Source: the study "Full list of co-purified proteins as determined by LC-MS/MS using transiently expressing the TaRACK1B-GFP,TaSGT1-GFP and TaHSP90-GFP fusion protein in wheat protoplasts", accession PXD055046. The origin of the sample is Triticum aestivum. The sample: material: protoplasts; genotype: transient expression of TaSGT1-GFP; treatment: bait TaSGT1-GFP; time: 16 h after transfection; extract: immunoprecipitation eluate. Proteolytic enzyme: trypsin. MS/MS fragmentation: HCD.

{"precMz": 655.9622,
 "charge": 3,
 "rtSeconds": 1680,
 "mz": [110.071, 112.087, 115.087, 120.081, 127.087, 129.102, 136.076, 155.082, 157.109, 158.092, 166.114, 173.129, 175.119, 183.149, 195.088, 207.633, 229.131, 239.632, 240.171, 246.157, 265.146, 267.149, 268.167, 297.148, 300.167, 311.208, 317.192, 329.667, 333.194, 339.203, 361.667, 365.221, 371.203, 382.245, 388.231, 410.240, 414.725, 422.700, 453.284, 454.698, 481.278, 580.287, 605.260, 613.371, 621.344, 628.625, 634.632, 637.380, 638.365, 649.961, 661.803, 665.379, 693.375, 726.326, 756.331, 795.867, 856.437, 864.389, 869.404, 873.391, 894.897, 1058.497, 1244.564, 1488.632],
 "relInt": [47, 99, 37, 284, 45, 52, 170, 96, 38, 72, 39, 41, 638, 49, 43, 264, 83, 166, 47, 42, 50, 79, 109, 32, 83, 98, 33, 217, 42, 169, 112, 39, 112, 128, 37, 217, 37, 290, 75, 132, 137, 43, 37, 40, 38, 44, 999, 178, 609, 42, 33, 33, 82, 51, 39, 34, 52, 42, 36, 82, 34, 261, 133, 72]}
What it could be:
1. FFREIYSDADEDM[Oxidation]RR	99%
PTMs: oxidation on M13; Formula: C84H124N24O29S; Calculated mass: 1964.8687 Da; Error: -2.0 ppm; Intensity explained: 58%; Bond coverage: 9 of 14; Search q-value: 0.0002; Neutral mass: 1964.865 Da
Assignments: 112.087: imm R-NH3, 120.081: imm F, 136.076: imm Y, 157.109: y1-H2O, 158.092: y1-NH3, 166.114: y2++, 175.119: y1, 207.633: y3-CH4SO++, 239.632: y3++, 265.146: y4-CH4SO++, 267.149: a2, 297.148: y4++, 329.667: y5-CH4SO++, 361.667: y5++, 422.700: y7-CH4SO++, 454.698: y7++, 580.287: b4, 634.632: precursor-CH4SO+++, 649.961: precursor-H2O+++, 665.379: a5, 693.375: b5, 856.437: b6, 1058.497: b8, 1244.564: b10, 1488.632: b12